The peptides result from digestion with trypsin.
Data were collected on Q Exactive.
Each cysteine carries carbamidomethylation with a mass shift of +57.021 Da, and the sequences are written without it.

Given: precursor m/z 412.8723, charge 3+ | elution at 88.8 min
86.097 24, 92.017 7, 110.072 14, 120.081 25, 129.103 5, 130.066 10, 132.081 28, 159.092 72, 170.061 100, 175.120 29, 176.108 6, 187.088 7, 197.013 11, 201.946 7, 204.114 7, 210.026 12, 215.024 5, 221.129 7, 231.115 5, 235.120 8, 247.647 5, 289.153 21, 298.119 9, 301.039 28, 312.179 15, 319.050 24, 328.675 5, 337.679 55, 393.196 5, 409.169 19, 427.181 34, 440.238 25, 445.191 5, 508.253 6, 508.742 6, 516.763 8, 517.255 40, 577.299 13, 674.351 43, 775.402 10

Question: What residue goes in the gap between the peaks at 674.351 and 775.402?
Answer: The distance between the peaks is 101.051, which fits the residue mass of threonine (T), 101.048.

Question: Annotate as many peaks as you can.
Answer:
  175.12 y1 +R
  312.18 y2 +H
  440.24 y3 +Q
  577.30 y4 +H
  289.15 y4++
  674.35 y5 +P
  337.68 y5++
  775.40 y6 +T
  516.76 y8-H2O++
  517.26 y8-NH3++
  298.12 b2-NH3
  445.19 b3-NH3
  235.12 internal-PH
  110.07 Imm-H
  120.08 Imm-F
  159.09 Imm-W

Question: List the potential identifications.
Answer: {"WQFTPHQHR": 0.99}